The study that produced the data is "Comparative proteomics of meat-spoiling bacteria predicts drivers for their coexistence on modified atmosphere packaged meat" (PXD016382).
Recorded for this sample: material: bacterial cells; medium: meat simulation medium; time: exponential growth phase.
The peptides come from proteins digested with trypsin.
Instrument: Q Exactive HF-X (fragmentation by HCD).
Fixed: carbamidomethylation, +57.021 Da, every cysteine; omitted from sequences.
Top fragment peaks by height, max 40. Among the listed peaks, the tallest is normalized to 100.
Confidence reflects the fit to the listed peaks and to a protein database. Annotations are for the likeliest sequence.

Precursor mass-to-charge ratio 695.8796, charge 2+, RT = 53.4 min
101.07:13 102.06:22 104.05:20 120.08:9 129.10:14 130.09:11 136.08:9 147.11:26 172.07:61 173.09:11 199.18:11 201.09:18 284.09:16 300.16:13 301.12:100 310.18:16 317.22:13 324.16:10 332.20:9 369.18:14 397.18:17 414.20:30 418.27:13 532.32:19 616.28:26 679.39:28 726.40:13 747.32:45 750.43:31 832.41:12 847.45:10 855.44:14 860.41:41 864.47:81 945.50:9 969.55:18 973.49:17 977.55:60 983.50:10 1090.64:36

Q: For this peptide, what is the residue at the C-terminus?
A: Lysine, K.

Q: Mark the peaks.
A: 102.06: Imm-E; 120.08: Imm-F; 129.10: y1-H2O; 130.09: y1-NH3; 147.11: y1; 172.07: b2; 284.09: b3-NH3; 300.16: GEL internal; 301.12: b3; 317.22: y3; 397.18: b4-NH3; 414.20: b4; 418.27: y4; 532.32: y5; 679.39: y6; 750.43: y7; 847.45: y8-NH3; 864.47: y8; 945.50: a9; 973.49: b9; 977.55: y9; 1090.64: y10

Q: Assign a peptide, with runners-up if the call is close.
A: NGELLNAFNTGLK 99%

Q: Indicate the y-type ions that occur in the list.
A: y1, y3, y4, y5, y6, y7, y8, y9 and y10.

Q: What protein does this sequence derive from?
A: Glutamine ABC transporter substrate-binding protein GlnH (BTBSAS_90038, A0A1D2L6T5, Brochothrix thermosphacta), residues 460 to 472.

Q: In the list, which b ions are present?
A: b2, b3, b4 and b9.

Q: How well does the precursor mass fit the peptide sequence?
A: The theoretical value, m/z 695.8699, yields a relative error of +14.0 ppm.